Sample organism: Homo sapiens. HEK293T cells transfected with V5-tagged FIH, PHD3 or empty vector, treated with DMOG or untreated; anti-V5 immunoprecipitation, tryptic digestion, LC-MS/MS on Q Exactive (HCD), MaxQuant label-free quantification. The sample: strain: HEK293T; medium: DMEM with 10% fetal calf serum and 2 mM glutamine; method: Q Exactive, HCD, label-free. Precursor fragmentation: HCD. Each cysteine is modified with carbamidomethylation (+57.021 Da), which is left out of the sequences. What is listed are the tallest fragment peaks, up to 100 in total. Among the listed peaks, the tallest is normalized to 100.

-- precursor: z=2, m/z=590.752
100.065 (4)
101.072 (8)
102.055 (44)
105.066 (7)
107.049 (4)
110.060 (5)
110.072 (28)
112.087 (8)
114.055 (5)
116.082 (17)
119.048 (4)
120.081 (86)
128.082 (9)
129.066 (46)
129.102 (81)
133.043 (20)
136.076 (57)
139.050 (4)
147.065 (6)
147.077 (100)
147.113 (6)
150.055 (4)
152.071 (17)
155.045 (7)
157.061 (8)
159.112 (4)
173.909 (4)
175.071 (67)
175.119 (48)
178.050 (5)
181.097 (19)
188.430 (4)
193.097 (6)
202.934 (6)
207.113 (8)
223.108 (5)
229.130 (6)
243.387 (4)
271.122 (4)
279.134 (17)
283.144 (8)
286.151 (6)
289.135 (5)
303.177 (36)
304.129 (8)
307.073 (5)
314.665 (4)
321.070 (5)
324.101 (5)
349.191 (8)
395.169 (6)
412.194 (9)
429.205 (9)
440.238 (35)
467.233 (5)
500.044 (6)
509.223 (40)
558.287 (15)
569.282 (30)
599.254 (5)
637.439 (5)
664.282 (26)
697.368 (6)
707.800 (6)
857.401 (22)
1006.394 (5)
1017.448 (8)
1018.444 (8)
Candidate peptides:
  YCCKEHQR 99%
Mods: only the fixed ones
Explained intensity: 39%
Protein: Egl nine homolog 1 (EGLN1, Q9GZT9)
Protein positions: 41-48
Taxon: Homo sapiens
Identified fragments:
| m/z | ion |
|---|---|
| 136.076 | Imm-Y |
| 175.119 | y1 |
| 102.055 | Imm-E |
| 509.223 | y7 2+ |
| 303.177 | y2 |
| 440.238 | y3 |
| 569.282 | y4 |
| 110.072 | Imm-H |
| 857.401 | y6 |
| 133.043 | Imm-C(cam) |
| 429.205 | y6 2+ |
| 1018.444 | y7 isotope |
| 101.072 | Imm-Q |
| 112.087 | Imm-R-NH3 |
| 1017.448 | y7 |
| 349.191 | y5 2+ |
| 286.151 | y2-NH3 |
| 697.368 | y5 |
| 395.169 | EHQ internal |
| 324.101 | b2 |
| 1006.394 | b7 |